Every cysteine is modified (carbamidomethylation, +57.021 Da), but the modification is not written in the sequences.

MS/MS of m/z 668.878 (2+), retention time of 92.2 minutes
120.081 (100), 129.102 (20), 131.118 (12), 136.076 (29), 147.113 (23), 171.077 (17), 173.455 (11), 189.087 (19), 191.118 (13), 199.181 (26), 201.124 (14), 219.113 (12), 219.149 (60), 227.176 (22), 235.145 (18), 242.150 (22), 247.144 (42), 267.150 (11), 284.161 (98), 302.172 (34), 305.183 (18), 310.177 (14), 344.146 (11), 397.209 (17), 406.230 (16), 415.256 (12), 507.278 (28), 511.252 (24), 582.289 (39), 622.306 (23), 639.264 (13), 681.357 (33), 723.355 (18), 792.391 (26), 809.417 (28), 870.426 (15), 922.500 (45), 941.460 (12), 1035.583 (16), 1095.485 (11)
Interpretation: STLLLQVANSYK [high]
Mods: none
Calculated monoisotopic mass: 1335.7398 Da
Intensity explained: 55%
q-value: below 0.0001
Organism: Fusobacterium nucleatum
Measured neutral mass: 1335.741 Da
Order not shown by the fragments: S1-T2
Peak annotations: 147.11 y1; 310.18 y2; 397.21 y3; 511.25 y4; 582.29 y5; 681.36 y6; 809.42 y7; 922.50 y8; 1035.58 y9; 189.09 b2; 302.17 b3; 415.26 b4; 129.10 y1-H2O; 792.39 y7-NH3; 171.08 b2-H2O; 284.16 b3-H2O; 199.18 internal LL-CO; 227.18 internal LL; 242.15 internal LQ; 136.08 Y immonium

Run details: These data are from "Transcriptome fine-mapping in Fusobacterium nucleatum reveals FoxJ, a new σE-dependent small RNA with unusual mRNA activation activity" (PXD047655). The sample was taken from Fusobacterium nucleatum subsp. nucleatum ATCC 23726. The sample: strain: ATCC 23726; material: cells; genome: NZ_CP028109.1. Digestion of the proteins employed trypsin. MS instrument: Orbitrap Fusion | fragmentation: HCD.